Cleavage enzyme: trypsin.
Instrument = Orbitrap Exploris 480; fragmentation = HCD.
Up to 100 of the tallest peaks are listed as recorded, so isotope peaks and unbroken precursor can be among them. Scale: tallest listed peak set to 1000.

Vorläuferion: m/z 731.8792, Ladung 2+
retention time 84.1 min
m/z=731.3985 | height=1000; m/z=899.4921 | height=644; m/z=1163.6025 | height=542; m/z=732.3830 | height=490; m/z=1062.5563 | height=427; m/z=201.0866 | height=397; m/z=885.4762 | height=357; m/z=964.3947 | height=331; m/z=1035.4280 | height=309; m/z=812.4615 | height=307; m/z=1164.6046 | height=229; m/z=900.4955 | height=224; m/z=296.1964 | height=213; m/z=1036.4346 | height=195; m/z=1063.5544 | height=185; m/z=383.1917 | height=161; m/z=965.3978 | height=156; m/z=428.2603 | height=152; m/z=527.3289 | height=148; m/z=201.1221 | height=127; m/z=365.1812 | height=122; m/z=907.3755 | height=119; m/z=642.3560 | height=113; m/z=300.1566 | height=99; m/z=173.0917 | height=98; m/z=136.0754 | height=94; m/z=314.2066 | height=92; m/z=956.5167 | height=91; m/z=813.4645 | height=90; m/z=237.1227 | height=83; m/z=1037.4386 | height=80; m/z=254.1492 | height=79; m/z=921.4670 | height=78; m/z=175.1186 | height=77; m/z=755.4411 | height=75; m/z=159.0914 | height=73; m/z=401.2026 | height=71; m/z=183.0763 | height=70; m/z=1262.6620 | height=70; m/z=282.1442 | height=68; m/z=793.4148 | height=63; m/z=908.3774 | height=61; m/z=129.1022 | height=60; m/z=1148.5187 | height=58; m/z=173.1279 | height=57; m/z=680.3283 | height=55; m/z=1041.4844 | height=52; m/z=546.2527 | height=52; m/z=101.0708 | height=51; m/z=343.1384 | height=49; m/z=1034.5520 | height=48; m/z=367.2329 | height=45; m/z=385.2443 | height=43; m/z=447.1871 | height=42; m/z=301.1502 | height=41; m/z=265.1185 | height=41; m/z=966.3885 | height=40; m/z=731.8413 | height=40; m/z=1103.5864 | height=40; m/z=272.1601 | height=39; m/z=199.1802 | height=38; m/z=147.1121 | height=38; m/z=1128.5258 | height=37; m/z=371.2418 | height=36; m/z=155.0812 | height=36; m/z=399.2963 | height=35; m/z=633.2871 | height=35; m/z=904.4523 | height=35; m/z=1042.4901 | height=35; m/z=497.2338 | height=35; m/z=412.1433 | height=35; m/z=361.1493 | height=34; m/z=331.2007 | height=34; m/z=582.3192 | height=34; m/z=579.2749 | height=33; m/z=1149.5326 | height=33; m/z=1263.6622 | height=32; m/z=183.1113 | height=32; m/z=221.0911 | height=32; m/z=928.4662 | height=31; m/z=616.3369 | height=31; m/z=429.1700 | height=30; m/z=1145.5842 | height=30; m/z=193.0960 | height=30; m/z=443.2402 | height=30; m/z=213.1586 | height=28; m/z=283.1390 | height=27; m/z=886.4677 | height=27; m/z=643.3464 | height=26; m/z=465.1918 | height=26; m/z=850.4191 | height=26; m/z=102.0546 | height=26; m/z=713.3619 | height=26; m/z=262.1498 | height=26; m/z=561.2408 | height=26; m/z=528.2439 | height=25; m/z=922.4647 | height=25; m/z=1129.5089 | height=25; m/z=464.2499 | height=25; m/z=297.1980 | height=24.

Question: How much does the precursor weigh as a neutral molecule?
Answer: 1461.744 Da, obtained as 2 × (m/z − 1.00728).

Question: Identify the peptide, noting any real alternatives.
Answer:
* EAVTYSGLDVGPVR | 99%

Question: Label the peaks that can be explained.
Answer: y1 (175.1186), y3 (371.2418), y4 (428.2603), y5 (527.3289), y6 (642.3560), y7 (755.4411), y8 (812.4615), y9 (899.4921), y10 (1062.5563), y11 (1163.6025), y12 (1262.6620), b2 (201.0866), b3 (300.1566), b4 (401.2026), y11-H2O (1145.5842), b2-H2O (183.0763), b3-H2O (282.1442), b4-H2O (383.1917), b5-H2O (546.2527), b6-H2O (633.2871), a1 (102.0546), a2 (173.0917), a3 (272.1601), GP internal (155.0812), TY-CO internal (237.1227), VGP internal (254.1492), TY internal (265.1185), Y immonium (136.0754), y8 M+1 (813.4645), y9 M+1 (900.4955), y10 M+1 (1063.5544), y11 M+1 (1164.6046), y12 M+1 (1263.6622)
Probably co-isolated: LSLIAGPC[+57.0215]QMESR, charge 2, m/z 731.36; its peaks: b2 (201.1221), y2 (262.1498), b3 (314.2066), y7 (907.3755), y8 (964.3947), y9 (1035.4280), y10 (1148.5187)